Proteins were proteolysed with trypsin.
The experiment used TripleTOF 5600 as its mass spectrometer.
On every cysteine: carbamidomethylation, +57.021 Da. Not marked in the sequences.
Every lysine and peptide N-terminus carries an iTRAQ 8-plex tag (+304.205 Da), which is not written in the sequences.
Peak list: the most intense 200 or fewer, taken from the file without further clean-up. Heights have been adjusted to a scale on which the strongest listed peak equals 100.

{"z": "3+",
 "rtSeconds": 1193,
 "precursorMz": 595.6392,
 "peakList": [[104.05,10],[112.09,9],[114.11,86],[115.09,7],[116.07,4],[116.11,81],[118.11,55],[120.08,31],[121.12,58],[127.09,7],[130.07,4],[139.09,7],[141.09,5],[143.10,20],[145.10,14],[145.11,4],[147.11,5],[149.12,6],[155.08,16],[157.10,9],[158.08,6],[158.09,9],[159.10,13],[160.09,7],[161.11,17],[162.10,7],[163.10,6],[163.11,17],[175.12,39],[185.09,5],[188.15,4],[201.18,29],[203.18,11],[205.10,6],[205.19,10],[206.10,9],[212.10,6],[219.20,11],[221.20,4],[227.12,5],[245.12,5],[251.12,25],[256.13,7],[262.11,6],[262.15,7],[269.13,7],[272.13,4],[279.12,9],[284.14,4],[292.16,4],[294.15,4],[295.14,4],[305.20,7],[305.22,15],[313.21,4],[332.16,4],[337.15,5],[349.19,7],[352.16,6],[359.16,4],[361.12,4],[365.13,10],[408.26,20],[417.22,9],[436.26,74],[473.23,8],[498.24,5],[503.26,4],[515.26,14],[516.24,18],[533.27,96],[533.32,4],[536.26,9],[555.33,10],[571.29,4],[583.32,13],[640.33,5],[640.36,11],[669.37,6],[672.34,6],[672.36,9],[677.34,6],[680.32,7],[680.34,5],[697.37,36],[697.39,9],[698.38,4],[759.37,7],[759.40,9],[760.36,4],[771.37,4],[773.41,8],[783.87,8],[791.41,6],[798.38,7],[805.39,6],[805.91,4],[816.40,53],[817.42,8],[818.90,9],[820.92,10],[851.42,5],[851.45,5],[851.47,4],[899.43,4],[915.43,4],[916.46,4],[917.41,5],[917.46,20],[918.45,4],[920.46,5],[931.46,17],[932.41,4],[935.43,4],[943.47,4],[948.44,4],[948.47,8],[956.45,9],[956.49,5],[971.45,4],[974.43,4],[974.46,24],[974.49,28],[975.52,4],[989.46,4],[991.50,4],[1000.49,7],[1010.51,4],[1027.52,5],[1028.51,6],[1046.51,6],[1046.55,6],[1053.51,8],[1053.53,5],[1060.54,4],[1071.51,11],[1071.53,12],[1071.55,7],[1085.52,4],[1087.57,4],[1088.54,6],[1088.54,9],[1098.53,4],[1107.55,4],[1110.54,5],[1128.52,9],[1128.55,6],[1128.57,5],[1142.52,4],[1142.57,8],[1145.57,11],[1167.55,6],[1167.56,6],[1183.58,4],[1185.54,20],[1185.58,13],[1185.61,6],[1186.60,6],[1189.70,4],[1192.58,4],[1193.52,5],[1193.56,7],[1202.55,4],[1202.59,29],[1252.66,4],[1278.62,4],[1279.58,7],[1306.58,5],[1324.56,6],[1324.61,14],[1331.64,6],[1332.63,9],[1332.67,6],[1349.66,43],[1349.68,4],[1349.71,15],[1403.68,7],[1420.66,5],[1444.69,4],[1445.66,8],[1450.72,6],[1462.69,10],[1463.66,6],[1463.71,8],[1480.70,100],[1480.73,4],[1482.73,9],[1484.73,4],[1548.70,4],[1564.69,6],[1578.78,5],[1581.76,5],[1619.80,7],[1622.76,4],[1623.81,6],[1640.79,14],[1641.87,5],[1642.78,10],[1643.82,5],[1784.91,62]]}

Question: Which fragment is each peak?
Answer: 175.12 [y1 +R], 262.15 [y2 +S], 349.19 [y3 +S], 533.27 [y5 +PS], 417.22 [y8(2+) +GSR], 991.50 [y10 +GT], 1088.54 [y11 +P], 1145.57 [y12 +G], 1202.59 [y13 +G], 1349.66 [y14 +F], 436.26 [b1 +M], 583.32 [b2 +F], 640.36 [b3 +G], 697.37 [b4 +G], 851.45 [b6 +PG], 1252.66 [b10], 1349.71 [b11 +P], 805.91 [b14(2+) +SSS], 158.09 [y1-NH3], 245.12 [y2-NH3], 332.16 [y3-NH3], 515.26 [y5-H2O], 516.24 [y5-NH3], 672.34 [y6-NH3], 759.37 [y7-NH3], 816.40 [y8-NH3], 916.46 [y9-H2O], 917.46 [y9-NH3], 974.46 [y10-NH3], 1071.53 [y11-NH3], 536.26 [y11-NH3(2+)], 1128.55 [y12-NH3], 1185.58 [y13-NH3], 1331.64 [y14-H2O], 1332.63 [y14-NH3], 1332.67 [b11-NH3], 408.26 [a1], 555.33 [a2], 669.37 [a4], 1784.91 [prec], 127.09 [internal-GP-CO], 155.08 [internal-GP], 157.10 [internal-PS-CO], 185.09 [internal-PS], 205.10 [internal-FG], 212.10 [internal-GGP], 256.13 [internal-PGT], 104.05 [M immonium], 112.09 [R-NH3 immonium], 305.22 [tag ion], 114.11 [reporter], 116.11 [reporter], 118.11 [reporter], 121.12 [reporter]

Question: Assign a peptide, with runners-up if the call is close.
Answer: {"MFGGPGTGSRPSSSR": "near certain"}

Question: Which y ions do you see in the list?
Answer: y1, y2, y3, y5, y8, y10, y11, y12, y13 and y14.

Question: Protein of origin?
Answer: Vimentin (VIM, A0ABI7YXG4), residues 14 to 28.